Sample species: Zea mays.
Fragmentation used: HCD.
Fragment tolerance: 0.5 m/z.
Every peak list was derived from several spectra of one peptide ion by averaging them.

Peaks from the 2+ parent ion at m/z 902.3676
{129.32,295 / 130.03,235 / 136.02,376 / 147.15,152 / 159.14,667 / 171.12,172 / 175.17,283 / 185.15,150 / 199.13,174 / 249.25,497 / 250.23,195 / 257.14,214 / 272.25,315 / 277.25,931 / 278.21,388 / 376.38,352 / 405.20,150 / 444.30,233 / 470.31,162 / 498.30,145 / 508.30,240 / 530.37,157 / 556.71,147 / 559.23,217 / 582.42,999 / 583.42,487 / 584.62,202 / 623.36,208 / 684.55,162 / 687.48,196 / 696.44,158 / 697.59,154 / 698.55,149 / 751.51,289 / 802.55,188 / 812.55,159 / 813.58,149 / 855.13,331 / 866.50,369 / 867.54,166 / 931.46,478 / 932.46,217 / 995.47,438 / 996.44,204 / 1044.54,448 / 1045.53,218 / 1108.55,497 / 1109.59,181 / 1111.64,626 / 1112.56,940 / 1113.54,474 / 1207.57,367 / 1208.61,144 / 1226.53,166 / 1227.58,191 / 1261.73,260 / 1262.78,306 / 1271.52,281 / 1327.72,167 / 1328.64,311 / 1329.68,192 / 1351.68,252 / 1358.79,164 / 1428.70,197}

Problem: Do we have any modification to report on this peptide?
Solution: Yes; oxidation on M12.

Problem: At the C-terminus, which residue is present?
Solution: Arginine (R).

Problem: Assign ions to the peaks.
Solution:
y8: 1108.55
y7: 995.47
immonium Y: 136.02
y6: 866.50
y5: 751.51
y1: 175.17
y9: 1271.52
y3: 508.30
y4: 623.36
y7 M+1: 996.44
y8 M+1: 1109.59
y6 M+1: 867.54
y10: 1358.79
b6: 696.44
y7++: 498.30

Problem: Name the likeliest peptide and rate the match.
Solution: WSDGSYLEDQDM(ox)WR - 85%; or WSDGSYLEDQDMW(ox)R - 10%

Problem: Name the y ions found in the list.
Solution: y1, y3, y4, y5, y6, y7, y8, y9 and y10.

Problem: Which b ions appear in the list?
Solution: b6.

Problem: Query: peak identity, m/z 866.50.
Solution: The peak at m/z 866.50 belongs to y6, i.e. the last 6 residues (DQDMWR), charge 1+.